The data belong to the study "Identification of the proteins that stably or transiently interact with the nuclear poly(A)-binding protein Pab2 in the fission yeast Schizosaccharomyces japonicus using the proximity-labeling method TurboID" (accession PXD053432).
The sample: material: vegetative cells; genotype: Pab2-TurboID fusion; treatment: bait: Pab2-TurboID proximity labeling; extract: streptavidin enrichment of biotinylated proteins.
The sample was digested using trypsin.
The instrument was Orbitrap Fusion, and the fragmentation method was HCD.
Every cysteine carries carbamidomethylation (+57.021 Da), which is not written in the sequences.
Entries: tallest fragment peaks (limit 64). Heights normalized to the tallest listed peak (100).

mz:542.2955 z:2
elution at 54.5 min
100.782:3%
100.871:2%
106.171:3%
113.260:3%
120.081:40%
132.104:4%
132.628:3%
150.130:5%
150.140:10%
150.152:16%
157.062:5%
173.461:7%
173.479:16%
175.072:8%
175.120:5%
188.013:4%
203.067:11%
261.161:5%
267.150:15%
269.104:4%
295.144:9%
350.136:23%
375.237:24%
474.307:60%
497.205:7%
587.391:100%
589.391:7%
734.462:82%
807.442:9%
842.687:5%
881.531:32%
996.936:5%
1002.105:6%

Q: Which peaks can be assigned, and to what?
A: y(1) +R (175.120); y(3) +SL (375.237); y(4) +V (474.307); y(5) +L (587.391); y(6) +F (734.462); y(7) +F (881.531); b(2) +SD (203.067); b(3) +F (350.136); b(4) +F (497.205); a(2) (175.072); internal-FL (261.161); internal-FF-CO (267.150); internal-FF (295.144); imm(F) (120.081)

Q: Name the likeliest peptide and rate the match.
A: {"SDFFLVSLR": "high"}